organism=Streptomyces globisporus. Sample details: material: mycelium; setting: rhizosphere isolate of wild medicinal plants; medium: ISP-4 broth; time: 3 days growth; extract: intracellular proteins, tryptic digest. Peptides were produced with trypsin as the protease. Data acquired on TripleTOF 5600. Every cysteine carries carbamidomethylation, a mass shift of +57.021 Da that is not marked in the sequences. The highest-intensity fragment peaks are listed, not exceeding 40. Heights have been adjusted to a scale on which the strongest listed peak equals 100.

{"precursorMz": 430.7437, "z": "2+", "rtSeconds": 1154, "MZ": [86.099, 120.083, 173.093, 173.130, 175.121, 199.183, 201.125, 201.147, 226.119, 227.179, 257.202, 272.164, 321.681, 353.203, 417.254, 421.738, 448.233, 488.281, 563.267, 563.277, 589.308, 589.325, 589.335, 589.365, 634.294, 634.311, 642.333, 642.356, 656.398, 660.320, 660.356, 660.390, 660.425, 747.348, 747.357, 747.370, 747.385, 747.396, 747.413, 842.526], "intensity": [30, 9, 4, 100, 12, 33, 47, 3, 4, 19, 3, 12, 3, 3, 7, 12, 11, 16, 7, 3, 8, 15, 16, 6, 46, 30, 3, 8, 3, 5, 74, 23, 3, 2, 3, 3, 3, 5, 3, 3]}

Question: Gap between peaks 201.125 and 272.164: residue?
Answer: The residue matching the gap of 71.039 is alanine (A), residue mass 71.037.

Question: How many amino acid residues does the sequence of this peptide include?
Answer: Peptide length = 8 residues.

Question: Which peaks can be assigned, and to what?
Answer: 86.099 (imm. L/I) | 173.093 (int. AT) | 173.130 (a2) | 175.121 (y1) | 201.125 (b2) | 272.164 (b3) | 321.681 (y6-H2O++) | 417.254 (y3) | 421.738 (precursor-H2O++) | 488.281 (y4) | 589.335 (y5) | 642.356 (y6-H2O) | 660.356 (y6)

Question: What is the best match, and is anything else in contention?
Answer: SLATALER 95%

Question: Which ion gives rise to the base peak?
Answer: The peak at m/z 173.130 is a2: the first 2 residues (SL), charge 1+, minus CO.

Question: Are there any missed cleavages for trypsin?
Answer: Missed cleavages: none.

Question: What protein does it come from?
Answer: TauD/TfdA-like domain-containing protein (SGL43_02454, A0ABM9GVB5), residues 251 to 258; the same sequence is also encoded elsewhere (other genes: 1).

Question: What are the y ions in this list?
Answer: y1, y3, y4, y5 and y6.